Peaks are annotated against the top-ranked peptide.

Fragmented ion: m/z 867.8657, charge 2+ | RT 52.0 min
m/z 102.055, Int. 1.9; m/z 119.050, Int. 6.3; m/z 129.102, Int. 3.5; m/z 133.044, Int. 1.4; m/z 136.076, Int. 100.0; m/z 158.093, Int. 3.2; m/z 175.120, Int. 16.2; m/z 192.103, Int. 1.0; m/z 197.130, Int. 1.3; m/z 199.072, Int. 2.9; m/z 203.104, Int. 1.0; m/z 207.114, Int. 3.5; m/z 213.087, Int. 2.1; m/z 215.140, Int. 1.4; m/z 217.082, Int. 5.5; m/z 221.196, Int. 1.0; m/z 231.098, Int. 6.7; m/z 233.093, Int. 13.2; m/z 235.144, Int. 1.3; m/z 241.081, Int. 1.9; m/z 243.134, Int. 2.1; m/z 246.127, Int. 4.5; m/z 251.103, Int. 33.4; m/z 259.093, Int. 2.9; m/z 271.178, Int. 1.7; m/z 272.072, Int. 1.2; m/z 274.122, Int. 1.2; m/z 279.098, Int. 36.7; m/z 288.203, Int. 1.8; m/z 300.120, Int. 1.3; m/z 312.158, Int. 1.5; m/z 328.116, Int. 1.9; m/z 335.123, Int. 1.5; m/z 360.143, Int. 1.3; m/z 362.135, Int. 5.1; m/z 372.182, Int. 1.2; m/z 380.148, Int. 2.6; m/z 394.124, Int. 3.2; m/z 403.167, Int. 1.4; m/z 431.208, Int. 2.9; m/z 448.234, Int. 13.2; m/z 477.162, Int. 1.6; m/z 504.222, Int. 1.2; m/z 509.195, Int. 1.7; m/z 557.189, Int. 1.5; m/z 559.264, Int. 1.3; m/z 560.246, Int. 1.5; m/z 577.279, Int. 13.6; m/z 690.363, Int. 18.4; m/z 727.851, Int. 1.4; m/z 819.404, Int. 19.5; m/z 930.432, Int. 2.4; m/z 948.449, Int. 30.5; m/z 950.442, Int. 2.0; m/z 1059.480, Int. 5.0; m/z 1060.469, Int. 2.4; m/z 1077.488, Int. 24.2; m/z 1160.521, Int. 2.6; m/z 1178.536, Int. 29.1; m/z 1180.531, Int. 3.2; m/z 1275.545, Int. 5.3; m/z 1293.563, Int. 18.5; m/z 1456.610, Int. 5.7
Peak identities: 175.120 (y1), 288.203 (y2), 448.234 (y3), 577.279 (y4), 690.363 (y5), 819.404 (y6), 948.449 (y7), 1077.488 (y8), 1178.536 (y9), 1293.563 (y10), 279.098 (b2), 557.189 (b4), 158.093 (y1-NH3), 271.178 (y2-NH3), 431.208 (y3-NH3), 559.264 (y4-H2O), 560.246 (y4-NH3), 930.432 (y7-H2O), 1059.480 (y8-H2O), 1060.469 (y8-NH3), 1160.521 (y9-H2O), 1275.545 (y10-H2O), 251.103 (a2), 199.072 (internal-DT-H2O), 203.104 (internal-TE-CO), 213.087 (internal-TE-H2O), 215.140 (internal-EI-CO), 217.082 (internal-DT), 231.098 (internal-TE), 241.081 (internal-EE-H2O), 243.134 (internal-EI), 246.127 (internal-C(+57.02)L-CO), 259.093 (internal-EE), 274.122 (internal-C(+57.02)L), 360.143 (internal-TEE), 362.135 (internal-YDT-H2O), 380.148 (internal-YDT), 394.124 (internal-DYD), 403.167 (internal-IEC(+57.02)), 102.055 (imm. E), 133.044 (imm. C(cam)), 136.076 (imm. Y)
Match: YDYDTEEEIEC(+57.02)LR
Confidence in the match: firm, 99%
Other contenders: -
Mods: carbamidomethylation on C11; Error: +4.5 ppm; Bonds covered: 11 of 12; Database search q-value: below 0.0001; From protein: Formate--tetrahydrofolate ligase (fhs, A0AA87TF99)

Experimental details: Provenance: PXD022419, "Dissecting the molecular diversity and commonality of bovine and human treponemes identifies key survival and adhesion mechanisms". The sample: material: cell pellet. Digest: trypsin. Spectra were acquired on Q Exactive.